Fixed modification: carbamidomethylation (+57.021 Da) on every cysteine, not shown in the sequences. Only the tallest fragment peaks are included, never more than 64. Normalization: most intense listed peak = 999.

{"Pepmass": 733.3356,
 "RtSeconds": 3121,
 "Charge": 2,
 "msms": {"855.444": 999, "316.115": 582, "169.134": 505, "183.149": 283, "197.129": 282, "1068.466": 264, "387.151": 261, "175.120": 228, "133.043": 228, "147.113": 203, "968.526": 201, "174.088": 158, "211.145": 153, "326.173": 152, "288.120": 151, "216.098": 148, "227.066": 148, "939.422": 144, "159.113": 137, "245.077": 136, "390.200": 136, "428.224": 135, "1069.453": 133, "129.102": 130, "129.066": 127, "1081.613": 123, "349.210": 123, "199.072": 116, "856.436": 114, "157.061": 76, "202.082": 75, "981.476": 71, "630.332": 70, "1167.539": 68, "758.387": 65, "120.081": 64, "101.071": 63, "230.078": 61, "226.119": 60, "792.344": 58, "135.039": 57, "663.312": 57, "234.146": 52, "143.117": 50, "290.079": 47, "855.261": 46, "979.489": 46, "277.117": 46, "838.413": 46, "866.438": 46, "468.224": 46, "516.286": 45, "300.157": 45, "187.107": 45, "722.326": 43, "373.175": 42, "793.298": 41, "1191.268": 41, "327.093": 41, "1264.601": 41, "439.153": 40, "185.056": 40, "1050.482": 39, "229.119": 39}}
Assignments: y1 +K at 147.113, y3 +NE at 390.200, y5 +CI at 663.312, y6 +E at 792.344, y7 +F at 939.422, y8 +E at 1068.466, y9 +V at 1167.539, y10 +P at 1264.601, b2 +NS at 202.082, y1-H2O at 129.102, y3-NH3 at 373.175, b2-NH3 at 185.056, a2 at 174.088, F immonium at 120.081, C(cam) immonium at 133.043
Likeliest peptide: NSPVEFECINEK
Est. probability: 0.99
Mass error: +0.8 ppm | Matched intensity: 21% | Bonds covered: 8 of 11 | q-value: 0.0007 | Protein match: C2 domain-containing protein (CPNE3, A0ABI7XRD3) | Protein's organism: Felis catus | Order not fixed by the main ion series: N1-S2, C8-I9, N10-E11

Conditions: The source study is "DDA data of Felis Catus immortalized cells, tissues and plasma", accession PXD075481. Species of origin: Felis catus. Sample conditions: material: brain tissue; health: healthy. Cleavage enzyme: trypsin. MS2 spectra: HCD, acquired on Q Exactive HF.